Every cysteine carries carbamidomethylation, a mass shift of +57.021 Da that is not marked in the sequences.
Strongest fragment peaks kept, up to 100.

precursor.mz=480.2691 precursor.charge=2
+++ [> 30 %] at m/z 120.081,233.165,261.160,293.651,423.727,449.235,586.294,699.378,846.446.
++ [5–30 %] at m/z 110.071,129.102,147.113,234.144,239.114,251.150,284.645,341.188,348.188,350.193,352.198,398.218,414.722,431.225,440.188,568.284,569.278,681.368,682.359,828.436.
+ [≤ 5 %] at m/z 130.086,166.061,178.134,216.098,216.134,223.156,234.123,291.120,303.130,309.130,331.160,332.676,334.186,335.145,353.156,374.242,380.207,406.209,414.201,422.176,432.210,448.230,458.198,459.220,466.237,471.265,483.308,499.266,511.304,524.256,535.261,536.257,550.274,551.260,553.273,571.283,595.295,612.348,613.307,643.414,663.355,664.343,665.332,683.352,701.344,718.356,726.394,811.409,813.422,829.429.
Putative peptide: IFLHTNSK (prob. 99%)
Modifications: none | Chemical formula: C44H70N12O12 | Calculated monoisotopic mass: 958.5236 Da | Precursor error: +0.0 ppm | Share of listed intensity explained: 90% | Measured neutral mass: 958.524 Da | Residues the ladder does not order: none
Fragment assignments: 233.165 = a2 | 586.294 = y5 | 699.378 = y6 | 449.235 = y4 | 261.160 = b2 | 120.081 = imm. F | 423.727 = y7++ | 846.446 = y7 | 293.651 = y5++ | 350.193 = y6++ | 568.284 = y5-H2O | 348.188 = y3 | 251.150 = internal-LH | 681.368 = y6-H2O | 110.071 = imm. H | 129.102 = y1-H2O | 234.144 = y2 | 398.218 = internal-FLH | 341.188 = y6-H2O++ | 284.645 = y5-H2O++ | 147.113 = y1 | 431.225 = y4-H2O | 239.114 = internal-HT | 352.198 = internal-LHT | 414.722 = y7-H2O++ | 440.188 = internal-HTNS | 828.436 = y7-H2O | 130.086 = y1-NH3 | 432.210 = y4-NH3 | 499.266 = internal-FLHT | 223.156 = internal-LH-CO | 471.265 = precursor-H2O++ | 216.134 = y2-H2O | 466.237 = internal-LHTN | 483.308 = a4 | 353.156 = internal-HTN | 331.160 = y3-NH3 | 511.304 = b4 | 216.098 = internal-TN | 303.130 = internal-TNS | 612.348 = b5 | 813.422 = b7 | 374.242 = b3 | 334.186 = internal-LHT-H2O | 335.145 = internal-HTN-H2O | 726.394 = b6

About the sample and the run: Recorded for this sample: run type: standard. Spectra were acquired by HCD fragmentation. Source: synthetic peptides.